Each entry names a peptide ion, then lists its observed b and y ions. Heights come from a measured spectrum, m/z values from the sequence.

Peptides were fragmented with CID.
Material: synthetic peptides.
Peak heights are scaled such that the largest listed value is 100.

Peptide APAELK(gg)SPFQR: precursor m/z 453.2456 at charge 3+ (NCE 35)
[169.10,7.0] b2
[175.12,8.0] y1
[225.63,2.0] y3^2
[240.13,3.0] b3
[274.15,61.0] y4^2
[303.18,12.0] y2
[317.67,25.0] y5^2
[362.70,12.0] b6^2
[369.18,11.0] b4
[406.22,28.0] b7^2
[438.74,20.0] y6^2
[482.26,26.0] b5
[495.28,27.0] y7^2
[528.28,4.0] b9^2
[547.30,100.0] y4
[559.80,13.0] y8^2
[592.31,4.0] b10^2
[595.32,65.0] y9^2
[634.33,37.0] y5
[643.85,13.0] y10^2
[724.40,8.0] b6
[811.43,16.0] b7

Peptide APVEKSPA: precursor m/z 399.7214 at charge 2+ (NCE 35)
[169.10,15.0] b2
[187.11,7.5] y2
[266.14,1.2] y5^2
[268.17,7.5] b3
[274.14,7.5] y3
[306.67,2.5] b6^2
[315.68,18.8] y6^2
[355.20,15.0] b7^2
[364.20,100.0] y7^2
[525.30,3.8] b5
[531.28,17.5] y5
[612.34,7.5] b6
[630.35,32.5] y6
[727.40,2.5] y7

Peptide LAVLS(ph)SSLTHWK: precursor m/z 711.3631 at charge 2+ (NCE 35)
[284.20,20.0] b3
[333.19,20.0] y2
[397.28,7.0] b4
[470.25,22.0] y3
[513.23,9.0] y8^2
[545.27,3.0] b10^2
[564.28,10.0] b5
[569.77,21.0] y9^2
[571.30,30.0] y4
[619.30,51.0] y10^2
[638.31,9.0] b11^2
[654.82,50.0] y11^2
[684.38,100.0] y5
[738.34,4.0] b7
[771.41,15.0] y6
[851.43,2.0] b8
[858.45,26.0] y7
[952.48,2.0] b9
[1025.45,26.0] y8
[1089.53,13.0] b10
[1138.53,12.0] y9
[1237.60,4.0] y10
[1275.61,9.0] b11